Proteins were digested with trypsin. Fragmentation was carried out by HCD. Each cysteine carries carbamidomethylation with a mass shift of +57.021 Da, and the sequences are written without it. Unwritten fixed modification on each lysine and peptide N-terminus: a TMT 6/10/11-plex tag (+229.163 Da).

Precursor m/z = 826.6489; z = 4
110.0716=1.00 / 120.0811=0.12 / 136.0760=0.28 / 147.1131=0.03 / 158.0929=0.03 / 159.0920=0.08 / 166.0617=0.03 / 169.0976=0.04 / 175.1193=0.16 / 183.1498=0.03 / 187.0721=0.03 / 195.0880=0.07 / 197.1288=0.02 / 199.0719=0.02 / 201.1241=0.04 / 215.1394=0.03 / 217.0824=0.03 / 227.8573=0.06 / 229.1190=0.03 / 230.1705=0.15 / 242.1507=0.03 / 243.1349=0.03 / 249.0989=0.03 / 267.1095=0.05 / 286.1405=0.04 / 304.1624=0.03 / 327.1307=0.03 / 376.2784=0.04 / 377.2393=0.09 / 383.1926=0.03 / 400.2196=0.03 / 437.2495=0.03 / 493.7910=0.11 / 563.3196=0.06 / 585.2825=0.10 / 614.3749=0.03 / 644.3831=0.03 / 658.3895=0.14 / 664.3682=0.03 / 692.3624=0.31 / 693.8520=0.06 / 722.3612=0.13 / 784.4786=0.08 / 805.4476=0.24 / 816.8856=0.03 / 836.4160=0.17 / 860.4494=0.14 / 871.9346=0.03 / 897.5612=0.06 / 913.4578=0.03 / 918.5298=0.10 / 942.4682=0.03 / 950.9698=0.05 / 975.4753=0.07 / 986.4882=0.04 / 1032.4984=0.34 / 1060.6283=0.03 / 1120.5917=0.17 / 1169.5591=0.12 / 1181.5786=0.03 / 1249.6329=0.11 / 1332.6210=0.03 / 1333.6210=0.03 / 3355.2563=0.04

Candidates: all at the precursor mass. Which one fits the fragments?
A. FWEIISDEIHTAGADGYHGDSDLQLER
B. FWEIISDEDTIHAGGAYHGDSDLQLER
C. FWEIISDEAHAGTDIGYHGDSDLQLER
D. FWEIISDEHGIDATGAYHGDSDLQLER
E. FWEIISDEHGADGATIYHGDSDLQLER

Choose D, FWEIISDEHGIDATGAYHGDSDLQLER.

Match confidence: almost certain
Fragment matches:
110.07 → immonium H
120.08 → immonium F
136.08 → immonium Y
158.09 → y1-NH3
159.09 → immonium W
175.12 → y1
187.07 → int. DA
195.09 → int. HG
201.12 → int. IS
215.14 → int. EI-CO
229.12 → int. ID
230.17 → whole tag
242.15 → int. LQ
243.13 → int. EI
249.10 → int. EH-H2O
267.11 → int. EH
286.14 → int. GID
304.16 → y2
377.24 → b1
400.22 → y3-NH3
563.32 → b2
585.28 → y10 2+
658.39 → y5
664.37 → a3
692.36 → b3
693.85 → b9 2+
722.36 → b10 2+
805.45 → b4
816.89 → y15 2+
836.42 → b12 2+
860.45 → y7
871.93 → b13 2+
913.46 → b14-H2O 2+
918.53 → b5
950.97 → b15 2+
975.48 → y8
986.49 → b16 2+
1032.50 → y9
1120.59 → b7
1169.56 → y10
1249.63 → b8
1332.62 → y11
1333.62 → y11 13C